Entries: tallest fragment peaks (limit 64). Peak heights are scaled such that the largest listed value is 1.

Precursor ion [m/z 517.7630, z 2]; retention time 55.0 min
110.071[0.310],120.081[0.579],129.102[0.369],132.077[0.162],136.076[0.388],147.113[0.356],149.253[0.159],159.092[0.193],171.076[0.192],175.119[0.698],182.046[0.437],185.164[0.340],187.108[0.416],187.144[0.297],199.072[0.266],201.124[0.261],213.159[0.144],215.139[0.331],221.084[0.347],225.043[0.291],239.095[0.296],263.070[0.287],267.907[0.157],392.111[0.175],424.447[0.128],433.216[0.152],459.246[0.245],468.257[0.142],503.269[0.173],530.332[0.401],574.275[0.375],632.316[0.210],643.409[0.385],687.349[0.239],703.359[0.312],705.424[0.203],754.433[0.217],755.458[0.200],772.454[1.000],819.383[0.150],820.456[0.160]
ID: DM(+15.99)ELELLR, probability 99%
PTMs: oxidation on M2; Elemental formula: C43H75N11O16S; Backbone bonds with an ion: 4 of 7; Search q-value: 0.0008; Organism: Homo sapiens; Residues whose order the peaks leave open: D1-M2, E5-L7
What each peak is:
110.071[0.310] n/a,120.081[0.579] n/a,129.102[0.369] n/a,132.077[0.162] n/a,136.076[0.388] n/a,147.113[0.356] n/a,149.253[0.159] n/a,159.092[0.193] n/a,171.076[0.192] n/a,175.119[0.698] y1,182.046[0.437] n/a,185.164[0.340] n/a,187.108[0.416] n/a,187.144[0.297] n/a,199.072[0.266] b2-64,201.124[0.261] n/a,213.159[0.144] n/a,215.139[0.331] n/a,221.084[0.347] n/a,225.043[0.291] n/a,239.095[0.296] n/a,263.070[0.287] b2,267.907[0.157] n/a,392.111[0.175] b3,424.447[0.128] n/a,433.216[0.152] n/a,459.246[0.245] n/a,468.257[0.142] n/a,503.269[0.173] n/a,530.332[0.401] y4,574.275[0.375] n/a,632.316[0.210] n/a,643.409[0.385] y5,687.349[0.239] n/a,703.359[0.312] n/a,705.424[0.203] n/a,754.433[0.217] y6-18,755.458[0.200] n/a,772.454[1.000] y6,819.383[0.150] n/a,820.456[0.160] n/a

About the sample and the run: organism=Homo sapiens. Sample conditions: material: skin. The proteins underwent trypsin digestion. How were the spectra acquired? On Orbitrap Exploris 480, using HCD.